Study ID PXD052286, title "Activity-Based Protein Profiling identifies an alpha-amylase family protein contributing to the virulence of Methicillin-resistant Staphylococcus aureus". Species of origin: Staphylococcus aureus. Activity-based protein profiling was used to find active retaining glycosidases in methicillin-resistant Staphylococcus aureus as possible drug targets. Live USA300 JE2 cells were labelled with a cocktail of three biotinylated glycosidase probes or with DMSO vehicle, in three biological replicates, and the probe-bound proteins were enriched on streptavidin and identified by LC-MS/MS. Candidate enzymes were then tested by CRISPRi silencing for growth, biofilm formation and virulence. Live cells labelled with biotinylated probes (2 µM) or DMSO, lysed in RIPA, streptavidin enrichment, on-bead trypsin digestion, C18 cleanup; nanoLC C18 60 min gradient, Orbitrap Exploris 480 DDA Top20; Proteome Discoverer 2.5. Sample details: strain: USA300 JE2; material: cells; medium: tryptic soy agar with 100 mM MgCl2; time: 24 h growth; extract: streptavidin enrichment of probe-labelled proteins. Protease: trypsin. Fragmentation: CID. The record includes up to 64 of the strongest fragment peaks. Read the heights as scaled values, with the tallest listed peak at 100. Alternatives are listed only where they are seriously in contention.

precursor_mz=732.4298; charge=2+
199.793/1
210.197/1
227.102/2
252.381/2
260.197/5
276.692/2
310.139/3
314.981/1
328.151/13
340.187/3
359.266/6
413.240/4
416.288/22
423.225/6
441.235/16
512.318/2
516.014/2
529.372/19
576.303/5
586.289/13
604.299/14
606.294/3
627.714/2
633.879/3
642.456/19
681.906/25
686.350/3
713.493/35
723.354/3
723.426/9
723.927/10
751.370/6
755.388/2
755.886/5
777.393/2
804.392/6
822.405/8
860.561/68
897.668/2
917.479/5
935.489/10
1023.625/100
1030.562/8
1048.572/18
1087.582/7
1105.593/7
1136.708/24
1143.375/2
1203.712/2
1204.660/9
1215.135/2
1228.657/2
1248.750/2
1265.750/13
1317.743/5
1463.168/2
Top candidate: TPELYFALLGVLK
Estimated probability: 99%
Lower-ranked matches: n/a
PTMs: none
Chemical formula: C72H114N14O18
Error: +1.0 ppm
Bond coverage: 12 of 12
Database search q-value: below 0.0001
Residues whose order the peaks leave open: none
Fragment assignments: int(PE) 227.102 | y2 260.197 | b3-H2O 310.139 | b3 328.151 | int(PEL) 340.187 | y3 359.266 | a4 413.240 | y4 416.288 | b4-H2O 423.225 | b4 441.235 | y9^2+ 512.318 | y5 529.372 | a5 576.303 | b5-H2O 586.289 | b5 604.299 | y6 642.456 | y12^2+ 681.906 | y7 713.493 | prec-H2O^2+ 723.426 | prec-H2O^2+ 13C 723.927 | b6 751.370 | b7-H2O 804.392 | b7 822.405 | y8 860.561 | b8-H2O 917.479 | b8 935.489 | y9 1023.625 | b9-H2O 1030.562 | b9 1048.572 | b10-H2O 1087.582 | b10 1105.593 | y10 1136.708 | b11 1204.660 | y11 1265.750 | b12 1317.743